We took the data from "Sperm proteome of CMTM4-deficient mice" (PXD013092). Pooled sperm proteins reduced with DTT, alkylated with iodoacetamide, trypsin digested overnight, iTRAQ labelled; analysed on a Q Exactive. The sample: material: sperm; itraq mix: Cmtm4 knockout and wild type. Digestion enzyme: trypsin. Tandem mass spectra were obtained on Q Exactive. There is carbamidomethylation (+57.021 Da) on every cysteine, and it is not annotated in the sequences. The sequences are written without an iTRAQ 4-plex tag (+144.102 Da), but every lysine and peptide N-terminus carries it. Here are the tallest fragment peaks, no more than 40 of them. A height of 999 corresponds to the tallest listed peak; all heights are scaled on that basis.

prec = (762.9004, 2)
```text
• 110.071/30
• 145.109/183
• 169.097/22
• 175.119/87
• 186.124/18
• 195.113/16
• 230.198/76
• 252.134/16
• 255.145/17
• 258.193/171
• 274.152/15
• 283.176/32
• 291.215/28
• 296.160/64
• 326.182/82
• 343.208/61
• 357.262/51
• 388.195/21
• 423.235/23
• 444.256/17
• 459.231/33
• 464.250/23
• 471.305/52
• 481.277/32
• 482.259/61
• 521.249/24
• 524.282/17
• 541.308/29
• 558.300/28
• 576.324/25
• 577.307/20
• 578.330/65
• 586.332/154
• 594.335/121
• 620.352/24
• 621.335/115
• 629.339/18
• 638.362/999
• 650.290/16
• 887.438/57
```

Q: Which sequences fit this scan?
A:
1. LVNDWDPPTPAR, 99%

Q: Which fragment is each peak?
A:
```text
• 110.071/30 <none>
• 145.109/183 <cleaved tag>
• 169.097/22 <internal PA>
• 175.119/87 <y_1>
• 186.124/18 <none>
• 195.113/16 <internal PP>
• 230.198/76 <a_1>
• 252.134/16 <none>
• 255.145/17 <none>
• 258.193/171 <b_1>
• 274.152/15 <none>
• 283.176/32 <none>
• 291.215/28 <none>
• 296.160/64 <internal PPT>
• 326.182/82 <y_3-NH3>
• 343.208/61 <y_3>
• 357.262/51 <b_2>
• 388.195/21 <none>
• 423.235/23 <none>
• 444.256/17 <y_4>
• 459.231/33 <none>
• 464.250/23 <internal PPTPA>
• 471.305/52 <b_3>
• 481.277/32 <none>
• 482.259/61 <none>
• 521.249/24 <none>
• 524.282/17 <y_5-NH3>
• 541.308/29 <y_5>
• 558.300/28 <none>
• 576.324/25 <none>
• 577.307/20 <none>
• 578.330/65 <none>
• 586.332/154 <b_4>
• 594.335/121 <none>
• 620.352/24 <y_6-H2O>
• 621.335/115 <y_6-NH3>
• 629.339/18 <none>
• 638.362/999 <y_6>
• 650.290/16 <none>
• 887.438/57 <b_6>
```

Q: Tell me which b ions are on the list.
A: b1, b2, b3, b4 and b6.